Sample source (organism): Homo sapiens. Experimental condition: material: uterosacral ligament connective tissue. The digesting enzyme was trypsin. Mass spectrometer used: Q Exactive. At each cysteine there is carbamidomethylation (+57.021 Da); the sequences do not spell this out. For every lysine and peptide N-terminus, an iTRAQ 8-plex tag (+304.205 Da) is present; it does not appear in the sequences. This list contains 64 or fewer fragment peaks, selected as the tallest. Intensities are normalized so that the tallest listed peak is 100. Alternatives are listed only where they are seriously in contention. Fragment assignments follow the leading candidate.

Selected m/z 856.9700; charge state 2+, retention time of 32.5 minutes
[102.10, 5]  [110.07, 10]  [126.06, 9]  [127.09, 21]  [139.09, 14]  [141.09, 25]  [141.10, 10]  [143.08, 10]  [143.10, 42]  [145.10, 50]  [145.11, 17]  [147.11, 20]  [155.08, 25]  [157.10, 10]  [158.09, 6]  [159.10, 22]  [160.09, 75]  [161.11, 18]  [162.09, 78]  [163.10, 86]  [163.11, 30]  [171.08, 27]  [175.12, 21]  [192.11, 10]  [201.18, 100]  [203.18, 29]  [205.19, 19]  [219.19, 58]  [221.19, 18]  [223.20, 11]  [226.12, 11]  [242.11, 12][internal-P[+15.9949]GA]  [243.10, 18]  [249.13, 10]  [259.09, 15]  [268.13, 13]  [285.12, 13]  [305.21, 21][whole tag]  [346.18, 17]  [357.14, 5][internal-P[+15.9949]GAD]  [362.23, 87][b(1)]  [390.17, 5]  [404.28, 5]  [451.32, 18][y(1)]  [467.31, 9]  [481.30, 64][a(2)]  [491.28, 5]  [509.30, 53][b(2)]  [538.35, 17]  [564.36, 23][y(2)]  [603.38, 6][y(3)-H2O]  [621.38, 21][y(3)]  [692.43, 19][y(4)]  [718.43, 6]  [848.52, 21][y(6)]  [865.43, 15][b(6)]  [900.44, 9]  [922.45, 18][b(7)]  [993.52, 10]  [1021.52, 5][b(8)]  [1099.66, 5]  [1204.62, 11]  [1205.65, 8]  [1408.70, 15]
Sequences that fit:
1. GFP[+15.9949]GADGVAGP[+15.9949]K (leaning, 70%)
Observed mass: 1711.925 Da